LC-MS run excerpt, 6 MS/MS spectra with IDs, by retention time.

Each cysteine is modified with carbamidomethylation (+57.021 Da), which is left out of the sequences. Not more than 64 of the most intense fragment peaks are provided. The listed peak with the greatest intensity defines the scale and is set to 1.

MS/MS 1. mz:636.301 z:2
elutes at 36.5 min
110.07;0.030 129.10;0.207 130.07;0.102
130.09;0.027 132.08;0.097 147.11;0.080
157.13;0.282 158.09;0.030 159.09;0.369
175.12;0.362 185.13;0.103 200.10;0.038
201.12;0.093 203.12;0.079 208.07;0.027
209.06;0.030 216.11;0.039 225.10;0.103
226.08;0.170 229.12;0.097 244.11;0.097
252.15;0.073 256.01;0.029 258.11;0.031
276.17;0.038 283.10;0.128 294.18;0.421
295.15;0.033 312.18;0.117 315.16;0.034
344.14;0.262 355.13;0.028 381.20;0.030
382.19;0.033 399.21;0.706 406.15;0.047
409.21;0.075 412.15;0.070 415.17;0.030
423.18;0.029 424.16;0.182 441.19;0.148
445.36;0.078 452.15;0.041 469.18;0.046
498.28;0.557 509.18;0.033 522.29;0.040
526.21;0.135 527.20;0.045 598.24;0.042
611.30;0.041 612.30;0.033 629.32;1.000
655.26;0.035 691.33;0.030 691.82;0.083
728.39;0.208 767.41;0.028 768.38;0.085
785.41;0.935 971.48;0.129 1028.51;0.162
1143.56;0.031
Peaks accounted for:
629.32,y5
785.41,y7
399.21,y3
498.28,y4
159.09,W immonium
175.12,y1
728.39,y6
226.08,b2-H2O
1028.51,y9
526.21,b5-H2O
971.48,y8
283.10,b3-H2O
312.18,y2
225.10,int. SH
244.11,int. GW
768.38,y7-NH3
469.18,b4-H2O
216.11,int. GW-CO
315.16,y5^2
382.19,y3-NH3
295.15,y2-NH3
612.30,y5-NH3
158.09,y1-NH3
415.17,int. NGWG
110.07,H immonium
381.20,y3-H2O
Candidates, best first:
  [+42.0106]-SNGWGVMVSHR (secure, 99%)
Mods: acetylation on the N-terminus | Theoretical neutral mass: 1270.5877 Da | Protein's organism: Homo sapiens | Order not shown by the fragments: S1-N2

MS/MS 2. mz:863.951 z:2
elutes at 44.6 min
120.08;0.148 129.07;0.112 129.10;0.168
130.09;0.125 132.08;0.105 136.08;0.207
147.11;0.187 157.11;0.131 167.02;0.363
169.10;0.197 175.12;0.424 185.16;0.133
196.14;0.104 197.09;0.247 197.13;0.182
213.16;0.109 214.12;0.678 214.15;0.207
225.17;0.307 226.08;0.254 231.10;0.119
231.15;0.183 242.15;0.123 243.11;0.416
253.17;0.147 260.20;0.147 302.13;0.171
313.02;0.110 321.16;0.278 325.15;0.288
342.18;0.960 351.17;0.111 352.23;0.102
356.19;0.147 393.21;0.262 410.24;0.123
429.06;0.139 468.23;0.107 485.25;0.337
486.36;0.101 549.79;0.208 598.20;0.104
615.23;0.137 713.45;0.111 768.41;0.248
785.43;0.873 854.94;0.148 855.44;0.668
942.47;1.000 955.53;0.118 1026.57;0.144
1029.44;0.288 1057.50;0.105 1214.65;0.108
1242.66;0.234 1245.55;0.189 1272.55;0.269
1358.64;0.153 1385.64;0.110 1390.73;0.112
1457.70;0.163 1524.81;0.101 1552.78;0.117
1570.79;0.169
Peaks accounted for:
942.47,y8
785.43,b7
855.44,p-NH3^2
175.12,y1
485.25,y3
321.16,y2-NH3
393.21,b7^2
1242.66,b12
136.08,Y immonium
1245.55,y11
1457.70,y13
1358.64,y12
854.94,p-H2O^2
120.08,F immonium
1026.57,b10
157.11,y1-H2O
242.15,int. VAA
955.53,b9
1552.78,b14
468.23,y3-NH3
1057.50,y9
Candidates, best first:
  [+42.0106]-KVVIGMDVAASEFYR (probable, 90%)
Mods: acetylation on the N-terminus | Theoretical neutral mass: 1725.8760 Da | Protein's organism: Homo sapiens | Order not shown by the fragments: K1-V2, G5-M6, V8-A9, S11-E12, F13-Y14

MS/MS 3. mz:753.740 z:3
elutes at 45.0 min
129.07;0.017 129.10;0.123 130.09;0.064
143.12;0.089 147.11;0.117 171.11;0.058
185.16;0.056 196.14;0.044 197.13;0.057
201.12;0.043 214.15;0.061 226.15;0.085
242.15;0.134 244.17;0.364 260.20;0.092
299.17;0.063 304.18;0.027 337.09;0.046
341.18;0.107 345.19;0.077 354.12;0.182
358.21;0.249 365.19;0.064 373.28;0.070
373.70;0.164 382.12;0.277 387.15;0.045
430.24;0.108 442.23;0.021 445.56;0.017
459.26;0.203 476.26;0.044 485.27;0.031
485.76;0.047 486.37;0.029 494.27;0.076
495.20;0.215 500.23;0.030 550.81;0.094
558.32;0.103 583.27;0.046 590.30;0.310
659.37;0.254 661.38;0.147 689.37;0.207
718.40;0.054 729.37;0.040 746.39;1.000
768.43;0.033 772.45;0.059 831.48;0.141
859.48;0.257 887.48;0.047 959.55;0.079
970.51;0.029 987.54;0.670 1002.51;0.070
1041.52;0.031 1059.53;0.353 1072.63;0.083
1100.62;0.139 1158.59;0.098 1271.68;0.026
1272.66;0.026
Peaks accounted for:
244.17,y2
1059.53,y10
659.37,y6
358.21,y3
459.26,y4
129.10,y1-H2O
147.11,y1
341.18,y3-NH3
558.32,y5
1158.59,y11
226.15,y2-H2O
1002.51,y9
130.09,y1-NH3
772.45,y7
887.48,y8
387.15,int. VGDD
1041.52,y10-H2O
1271.68,y12
442.23,y4-NH3
Candidates, best first:
  [+42.0106]-SFLSGVNIQIVGDDLTVTNPK (probable, 90%)
Mods: acetylation on the N-terminus | Theoretical neutral mass: 2258.1794 Da | Protein's organism: Homo sapiens | Order not shown by the fragments: S1-Q9

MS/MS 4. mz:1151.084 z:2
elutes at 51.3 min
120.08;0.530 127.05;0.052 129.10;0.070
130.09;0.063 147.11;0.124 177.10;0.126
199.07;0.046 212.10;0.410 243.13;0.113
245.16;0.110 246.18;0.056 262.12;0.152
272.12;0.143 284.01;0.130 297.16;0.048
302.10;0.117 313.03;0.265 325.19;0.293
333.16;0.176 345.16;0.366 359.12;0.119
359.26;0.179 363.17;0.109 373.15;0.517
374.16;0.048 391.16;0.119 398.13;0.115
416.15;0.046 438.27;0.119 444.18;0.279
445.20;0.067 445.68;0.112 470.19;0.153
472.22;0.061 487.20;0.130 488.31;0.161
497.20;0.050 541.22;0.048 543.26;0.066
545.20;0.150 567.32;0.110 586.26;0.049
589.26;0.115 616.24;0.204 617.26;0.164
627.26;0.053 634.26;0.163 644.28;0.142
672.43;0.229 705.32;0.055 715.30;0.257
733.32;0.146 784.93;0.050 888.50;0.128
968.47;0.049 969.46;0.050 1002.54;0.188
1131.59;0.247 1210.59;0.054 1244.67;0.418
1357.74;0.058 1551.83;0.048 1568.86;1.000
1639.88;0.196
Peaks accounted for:
1568.86,y14
120.08,F immonium
1244.67,y11
212.10,int. PN
325.19,int. PNI
715.30,b8-H2O
1131.59,y10
672.43,y6
1639.88,y15
1002.54,y9
359.26,y3
333.16,int. GGFA
488.31,y4
262.12,int. GGF
733.32,b8
272.12,b3
888.50,y8
147.11,y1
359.12,int. GDEG
391.16,int. EGGF
438.27,int. PNIL
302.10,int. GDE
243.13,int. LE
567.32,int. PNILE
129.10,a2
130.09,y1-NH3
246.18,y2
705.32,a8
784.93,y14^2
497.20,b6-H2O
1551.83,y14-NH3
Candidates, best first:
  VGDEGGFAPNILENSEALELVK (secure, 99%)
Mods: none | Theoretical neutral mass: 2300.1536 Da | Protein's organism: Homo sapiens | Order not shown by the fragments: V1-D3, E4-F7, P9-I11, S15-E16, A17-L18

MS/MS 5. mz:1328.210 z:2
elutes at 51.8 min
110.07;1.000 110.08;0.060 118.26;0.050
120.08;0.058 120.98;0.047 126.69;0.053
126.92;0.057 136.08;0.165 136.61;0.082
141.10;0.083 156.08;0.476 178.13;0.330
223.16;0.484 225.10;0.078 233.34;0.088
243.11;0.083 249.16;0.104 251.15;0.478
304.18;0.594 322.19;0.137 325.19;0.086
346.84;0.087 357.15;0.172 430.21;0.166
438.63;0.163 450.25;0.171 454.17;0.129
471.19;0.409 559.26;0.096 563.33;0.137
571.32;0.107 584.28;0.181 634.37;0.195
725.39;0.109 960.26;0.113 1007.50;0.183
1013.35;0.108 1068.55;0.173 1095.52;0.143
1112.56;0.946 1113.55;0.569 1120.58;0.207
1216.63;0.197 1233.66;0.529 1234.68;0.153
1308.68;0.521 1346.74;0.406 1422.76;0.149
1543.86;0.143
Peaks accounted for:
110.07,H immonium
1112.56,y11
304.18,b3-H2O
1233.66,b12
1308.68,y13
223.16,a2
251.15,b2
156.08,y1
471.19,y5
1346.74,b13
1120.58,b11
1216.63,b12-NH3
634.37,b6
1007.50,b10
584.28,y6
357.15,y4
450.25,b4
430.21,int. PAFN
1095.52,y11-NH3
322.19,b3
563.33,b5
454.17,y5-NH3
243.11,y2
225.10,y2-H2O
120.08,F immonium
Candidates, best first:
  HIAQLAGNSDLILPVPAFNVINGGSH as its M+1 isotope (probable, 90%)
Mods: none | Theoretical neutral mass: 2653.3976 Da | Protein's organism: Homo sapiens | Order not shown by the fragments: H1-I2, G7-D10, P14-V15, P16-V20

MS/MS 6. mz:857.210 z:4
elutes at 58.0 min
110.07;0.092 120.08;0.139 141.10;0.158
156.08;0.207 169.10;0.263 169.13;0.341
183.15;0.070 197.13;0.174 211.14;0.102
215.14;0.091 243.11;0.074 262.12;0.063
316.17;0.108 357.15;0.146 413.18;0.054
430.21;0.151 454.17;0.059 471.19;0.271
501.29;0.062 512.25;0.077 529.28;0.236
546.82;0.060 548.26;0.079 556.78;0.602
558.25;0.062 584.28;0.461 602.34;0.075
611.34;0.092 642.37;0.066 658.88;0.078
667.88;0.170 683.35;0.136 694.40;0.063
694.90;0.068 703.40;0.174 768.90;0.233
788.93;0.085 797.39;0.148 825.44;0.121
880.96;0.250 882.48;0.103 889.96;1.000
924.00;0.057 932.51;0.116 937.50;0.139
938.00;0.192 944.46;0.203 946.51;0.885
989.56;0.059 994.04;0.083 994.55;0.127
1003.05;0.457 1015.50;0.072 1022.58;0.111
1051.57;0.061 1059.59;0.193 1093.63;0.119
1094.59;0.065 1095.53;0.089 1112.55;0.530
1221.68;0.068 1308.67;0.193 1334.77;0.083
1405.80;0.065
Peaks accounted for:
889.96,b16^2
946.51,b17^2
556.78,y11^2
1112.55,y11
584.28,y6
1003.05,b18^2
169.13,int. PV-CO
471.19,y5
169.10,int. PA
880.96,b16-H2O^2
529.28,int. PAFNV
156.08,y1
944.46,y9
1059.59,b19^2
1308.67,y13
938.00,b17-NH3^2
703.40,b12^2
197.13,int. PV
667.88,b11^2
141.10,int. PA-CO
430.21,int. PAFN
797.39,y8
357.15,y4
937.50,y27^3
120.08,F immonium
683.35,y7
994.55,b18-H2O^2 iso1
1093.63,b9
1022.58,b8
316.17,int. PAF
211.14,int. LP
611.34,b10^2
110.07,H immonium
215.14,a2
1095.53,y11-NH3
788.93,b14^2
1334.77,b11
994.04,b18-H2O^2
548.26,y11-NH3^2
658.88,b11-H2O^2
602.34,b10-H2O^2
243.11,y2
1015.50,y10
183.15,int. LP-CO
694.90,b12-H2O^2 iso1
1221.68,b10
642.37,int. PAFNVI
1405.80,b12
262.12,int. FN
694.40,b12-H2O^2
454.17,y5-NH3
Candidates, best first:
  ELPLYRHIAQLAGNSDLILPVPAFNVINGGSH (secure, 99%)
Mods: none | Theoretical neutral mass: 3424.8256 Da | Protein's organism: Homo sapiens | Order not shown by the fragments: E1-Y5, R6-I8, G13-N14, S15-D16, P20-V21

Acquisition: The analysed material came from Homo sapiens. Peptide fragmentation: HCD.